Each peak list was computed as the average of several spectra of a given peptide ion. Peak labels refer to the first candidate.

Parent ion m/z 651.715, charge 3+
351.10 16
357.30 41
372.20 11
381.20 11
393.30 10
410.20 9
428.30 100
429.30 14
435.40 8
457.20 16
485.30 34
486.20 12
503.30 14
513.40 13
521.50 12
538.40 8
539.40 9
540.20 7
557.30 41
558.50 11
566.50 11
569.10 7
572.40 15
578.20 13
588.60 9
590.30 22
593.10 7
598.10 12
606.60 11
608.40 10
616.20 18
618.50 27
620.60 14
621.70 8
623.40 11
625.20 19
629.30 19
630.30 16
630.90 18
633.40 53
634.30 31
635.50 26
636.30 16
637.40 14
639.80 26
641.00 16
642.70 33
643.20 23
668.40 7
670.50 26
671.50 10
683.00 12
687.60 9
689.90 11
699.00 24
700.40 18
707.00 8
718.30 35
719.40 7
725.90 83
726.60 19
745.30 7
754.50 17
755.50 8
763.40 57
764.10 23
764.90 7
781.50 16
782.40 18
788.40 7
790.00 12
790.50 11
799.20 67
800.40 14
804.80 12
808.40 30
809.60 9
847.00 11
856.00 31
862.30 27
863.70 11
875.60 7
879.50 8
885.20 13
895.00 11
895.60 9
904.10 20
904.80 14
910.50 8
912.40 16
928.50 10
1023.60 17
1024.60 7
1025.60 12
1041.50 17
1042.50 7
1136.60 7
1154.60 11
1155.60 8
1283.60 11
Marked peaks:
| m/z | ion |
|---|---|
| 357.30 | y3 |
| 372.20 | b3-H2O |
| 428.30 | y4 |
| 429.30 | y4 isotope |
| 485.30 | b4-H2O |
| 486.20 | b4-H2O isotope |
| 503.30 | b4 |
| 513.40 | y9++ |
| 521.50 | b9++ |
| 557.30 | y5 |
| 569.10 | b10-H2O++ |
| 590.30 | b5 |
| 618.50 | y11++ |
| 633.40 | b11-H2O++ |
| 642.70 | b11++ |
| 670.50 | y6 |
| 671.50 | y6 isotope |
| 699.00 | b12++ |
| 700.40 | b6-H2O |
| 718.30 | b6 |
| 719.40 | b6 isotope |
| 725.90 | y13++ |
| 763.40 | b13++ |
| 782.40 | y14++ or y7-NH3 |
| 799.20 | b14++ or y7 |
| 856.00 | y15++ |
| 912.40 | y8 or y16++ |
| 928.50 | b8 |
| 1025.60 | y9 |
| 1041.50 | b9 |
| 1042.50 | b9 isotope |
| 1136.60 | b10-H2O |
| 1154.60 | b10 |
| 1155.60 | b10 isotope |
| 1283.60 | b11 |
Best hit: EIFISQPILLELEAPLK - 99%
Mods: none
Formula: C93H153N19O26
Calculated mass: 1952.1234 Da
Intensity explained: 51%
Bond coverage: 11 of 16
Residues the ladder does not order: E1-I2, F3-I4, P7-I8, P15-K17

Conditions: Taxonomy: Schizosaccharomyces pombe. Spectra were acquired by CID fragmentation. MS2 resolution: low (0.5 m/z tolerance).